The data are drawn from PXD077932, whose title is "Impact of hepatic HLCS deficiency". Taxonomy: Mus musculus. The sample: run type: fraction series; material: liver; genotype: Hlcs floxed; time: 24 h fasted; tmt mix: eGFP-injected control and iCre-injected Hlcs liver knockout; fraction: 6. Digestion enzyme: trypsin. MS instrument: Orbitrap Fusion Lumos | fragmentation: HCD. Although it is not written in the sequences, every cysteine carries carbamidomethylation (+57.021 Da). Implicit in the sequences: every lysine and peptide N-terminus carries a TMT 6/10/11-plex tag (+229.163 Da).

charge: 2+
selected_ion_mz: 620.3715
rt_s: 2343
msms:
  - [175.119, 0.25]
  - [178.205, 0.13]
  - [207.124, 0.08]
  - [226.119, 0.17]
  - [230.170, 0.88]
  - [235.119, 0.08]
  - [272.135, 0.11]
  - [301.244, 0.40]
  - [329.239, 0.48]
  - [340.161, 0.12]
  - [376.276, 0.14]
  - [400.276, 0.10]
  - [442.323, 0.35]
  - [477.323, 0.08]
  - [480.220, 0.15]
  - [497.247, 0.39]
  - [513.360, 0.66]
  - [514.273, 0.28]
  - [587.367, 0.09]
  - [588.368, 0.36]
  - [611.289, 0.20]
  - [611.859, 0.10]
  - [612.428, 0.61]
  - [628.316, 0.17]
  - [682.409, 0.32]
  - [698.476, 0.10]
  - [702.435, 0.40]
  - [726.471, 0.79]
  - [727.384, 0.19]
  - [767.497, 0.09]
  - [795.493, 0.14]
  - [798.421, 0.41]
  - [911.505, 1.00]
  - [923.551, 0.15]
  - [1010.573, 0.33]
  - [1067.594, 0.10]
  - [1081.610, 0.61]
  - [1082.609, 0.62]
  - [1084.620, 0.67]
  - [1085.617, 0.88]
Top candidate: VLAVNPQNR, probability 0.99
Modifications: only the fixed ones | Chemical formula: C51[13C]4H95N16[15N]O15 | Calculated mass: 1238.7298 Da | Matched intensity: 58% | Neutral mass: 1238.728 Da | Order not shown by the fragments: P6-N8
Fragment ions: {"y1": 175.119, "internal PQ": 226.119, "cleaved tag": 230.170, "y2-NH3": 272.135, "a1": 301.244, "b1": 329.239, "internal NPQ": 340.161, "b2": 442.323, "y4-NH3": 497.247, "b3": 513.360, "y4": 514.273, "y5-NH3": 611.289, "p-NH3²⁺": 611.859, "b4": 612.428, "y5": 628.316, "a5": 698.476, "b5": 726.471, "y6": 727.384, "y7": 798.421, "y8": 911.505}